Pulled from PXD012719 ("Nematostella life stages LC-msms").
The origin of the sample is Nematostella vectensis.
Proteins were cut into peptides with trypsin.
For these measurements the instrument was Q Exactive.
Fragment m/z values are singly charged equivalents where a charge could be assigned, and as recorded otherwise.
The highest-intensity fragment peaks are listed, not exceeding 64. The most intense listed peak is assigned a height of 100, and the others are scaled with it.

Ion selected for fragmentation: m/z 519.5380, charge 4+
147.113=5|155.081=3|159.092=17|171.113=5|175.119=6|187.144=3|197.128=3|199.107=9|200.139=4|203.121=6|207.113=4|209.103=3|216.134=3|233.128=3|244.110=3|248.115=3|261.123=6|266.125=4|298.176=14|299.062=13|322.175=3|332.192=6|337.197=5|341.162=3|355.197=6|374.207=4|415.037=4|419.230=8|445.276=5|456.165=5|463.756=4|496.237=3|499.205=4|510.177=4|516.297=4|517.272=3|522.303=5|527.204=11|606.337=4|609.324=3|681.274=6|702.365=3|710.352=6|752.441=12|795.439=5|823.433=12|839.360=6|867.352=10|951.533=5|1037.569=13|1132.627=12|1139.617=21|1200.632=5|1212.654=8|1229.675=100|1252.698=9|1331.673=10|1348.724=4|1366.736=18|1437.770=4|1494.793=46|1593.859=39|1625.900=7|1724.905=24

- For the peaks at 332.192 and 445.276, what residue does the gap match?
  The gap comes to 113.084. The residue that fits is leucine or isoleucine (L/I), residue mass 113.084.

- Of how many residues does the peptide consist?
  Peptide length = 19 residues.

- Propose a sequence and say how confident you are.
  1. FSSKPYIITSAQHAVIGQK: 99%

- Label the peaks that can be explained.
  y1: 147.113
y3: 332.192
y4: 445.276
y7: 752.441
y9: 951.533
y11: 1139.617
y12: 1252.698
y15: 1625.900
b6: 710.352
b7: 823.433
b9: 1037.569
a2: 207.113
a7: 795.439

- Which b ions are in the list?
  b6, b7 and b9.

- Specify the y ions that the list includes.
  y1, y3, y4, y7, y9, y11, y12 and y15.

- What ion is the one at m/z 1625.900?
  m/z 1625.900 is y15: the last 15 residues (PYIITSAQHAVIGQK), charge 1+.

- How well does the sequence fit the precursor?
  That is an error of +0.9 ppm, since the calculated m/z is 519.5376.